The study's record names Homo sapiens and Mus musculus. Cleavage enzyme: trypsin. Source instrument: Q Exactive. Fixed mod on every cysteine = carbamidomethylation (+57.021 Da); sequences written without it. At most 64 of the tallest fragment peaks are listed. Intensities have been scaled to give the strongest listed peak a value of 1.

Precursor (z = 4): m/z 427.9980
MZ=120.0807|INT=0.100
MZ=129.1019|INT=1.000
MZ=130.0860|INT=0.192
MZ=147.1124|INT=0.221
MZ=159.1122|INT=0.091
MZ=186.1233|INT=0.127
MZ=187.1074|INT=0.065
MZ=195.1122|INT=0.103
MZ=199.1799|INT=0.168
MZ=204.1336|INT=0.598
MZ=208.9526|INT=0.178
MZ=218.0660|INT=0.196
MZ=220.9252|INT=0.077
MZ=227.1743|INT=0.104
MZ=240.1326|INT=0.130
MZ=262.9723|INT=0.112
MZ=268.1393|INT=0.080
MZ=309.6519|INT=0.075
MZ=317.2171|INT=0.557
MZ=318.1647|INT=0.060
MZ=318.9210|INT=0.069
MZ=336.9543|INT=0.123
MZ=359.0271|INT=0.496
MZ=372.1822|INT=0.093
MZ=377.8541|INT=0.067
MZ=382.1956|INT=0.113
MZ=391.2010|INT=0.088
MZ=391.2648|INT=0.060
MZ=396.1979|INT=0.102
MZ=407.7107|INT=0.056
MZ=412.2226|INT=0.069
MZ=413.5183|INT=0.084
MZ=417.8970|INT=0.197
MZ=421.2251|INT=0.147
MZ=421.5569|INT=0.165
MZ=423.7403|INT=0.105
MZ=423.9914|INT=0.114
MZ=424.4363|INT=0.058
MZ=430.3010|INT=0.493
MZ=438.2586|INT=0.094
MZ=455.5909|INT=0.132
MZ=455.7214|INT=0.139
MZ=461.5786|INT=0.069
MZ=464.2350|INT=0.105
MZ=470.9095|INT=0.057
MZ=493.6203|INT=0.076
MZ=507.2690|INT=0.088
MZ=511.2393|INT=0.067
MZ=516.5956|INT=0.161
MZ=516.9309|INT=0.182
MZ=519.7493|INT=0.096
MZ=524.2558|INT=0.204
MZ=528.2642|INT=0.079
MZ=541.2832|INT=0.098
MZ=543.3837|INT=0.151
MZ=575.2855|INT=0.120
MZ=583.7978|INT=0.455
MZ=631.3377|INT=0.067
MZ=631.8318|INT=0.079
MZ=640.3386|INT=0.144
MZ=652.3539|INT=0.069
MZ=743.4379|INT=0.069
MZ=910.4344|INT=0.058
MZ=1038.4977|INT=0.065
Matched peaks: y1 +K = 147.1124, y2 +G = 204.1336, y3 +L = 317.2171, y3++ = 159.1122, y4 +I = 430.3010, y5 +I = 543.3837, b2 +[-17.0265]-QR = 268.1393, b3 +Q = 396.1979, b4 +Q = 524.2558, b5 +K = 652.3539, b6++ +E = 391.2010, b7 +E = 910.4344, b7++ = 455.7214, b8 +Q = 1038.4977, b8++ = 519.7493, b9++ +K = 583.7978, b10++ +I = 640.3386, y1-H2O = 129.1019, y1-NH3 = 130.0860, y2-H2O = 186.1233, y2-NH3 = 187.1074, b5-NH3++ = 318.1647, b6-H2O++ = 382.1956, b8-NH3++ = 511.2393, b9-NH3++ = 575.2855, b10-H2O++ = 631.3377, b10-NH3++ = 631.8318, precursor-NH3++++ = 423.7403, II-CO internal = 199.1799, II internal = 227.1743, precursor-NH3++++ 13C = 423.9914
Best hit: [-17.0265]-QRQQKEEQKIILGK
How sure: 99%
Mods: cyclisation to pyroglutamate on the N-terminus
Share of listed intensity explained: 61%
Bond coverage: 12 of 13
Neutral mass: 1707.963 Da